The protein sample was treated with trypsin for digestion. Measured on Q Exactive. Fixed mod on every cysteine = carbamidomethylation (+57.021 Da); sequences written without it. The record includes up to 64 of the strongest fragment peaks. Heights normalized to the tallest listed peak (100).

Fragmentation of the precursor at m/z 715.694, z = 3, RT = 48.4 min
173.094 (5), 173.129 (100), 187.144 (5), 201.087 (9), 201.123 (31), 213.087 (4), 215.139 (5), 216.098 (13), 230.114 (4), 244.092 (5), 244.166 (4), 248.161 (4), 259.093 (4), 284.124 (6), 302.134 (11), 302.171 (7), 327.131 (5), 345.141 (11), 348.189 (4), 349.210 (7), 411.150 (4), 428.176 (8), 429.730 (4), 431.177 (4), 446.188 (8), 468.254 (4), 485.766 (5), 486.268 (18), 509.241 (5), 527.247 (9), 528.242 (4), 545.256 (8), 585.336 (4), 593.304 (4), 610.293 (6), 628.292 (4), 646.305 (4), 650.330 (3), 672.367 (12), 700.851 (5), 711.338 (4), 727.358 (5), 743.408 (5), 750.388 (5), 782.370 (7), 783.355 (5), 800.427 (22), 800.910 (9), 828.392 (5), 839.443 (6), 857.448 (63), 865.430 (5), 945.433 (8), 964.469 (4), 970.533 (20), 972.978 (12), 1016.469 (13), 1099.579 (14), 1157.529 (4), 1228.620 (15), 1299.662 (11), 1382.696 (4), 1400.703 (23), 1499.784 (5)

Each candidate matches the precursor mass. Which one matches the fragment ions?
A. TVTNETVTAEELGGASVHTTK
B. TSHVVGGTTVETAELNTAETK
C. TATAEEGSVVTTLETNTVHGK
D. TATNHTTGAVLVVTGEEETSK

Result: A, TVTNETVTAEELGGASVHTTK.

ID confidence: 0.99
Explained peaks:
173.094  TA internal
173.129  a2+
201.087  AE internal
201.123  b2+
216.098  TN internal
244.092  NE internal
248.161  y2+
259.093  EE internal
284.124  TAE-H2O internal
302.134  TAE internal
302.171  b3+
327.131  TNE-H2O internal
345.141  TNE internal
349.210  y3+
431.177  TAEE internal
446.188  TNET internal
468.254  y4-H2O+
485.766  y10++
486.268  y4+
527.247  b5-H2O+
545.256  b5+
585.336  y5+
628.292  b6-H2O+
646.305  b6+
650.330  y13++
672.367  y6+
700.851  y14++
727.358  b7-H2O+
743.408  y7+
750.388  y15++
800.427  y8+
800.910  y16++
839.443  y9-H2O+
857.448  y9+
865.430  y17++
964.469  y19-NH3++
970.533  y10+
972.978  y19++
1099.579  y11+
1157.529  b11-H2O+
1228.620  y12+
1299.662  y13+
1382.696  y14-H2O+
1400.703  y14+
1499.784  y15+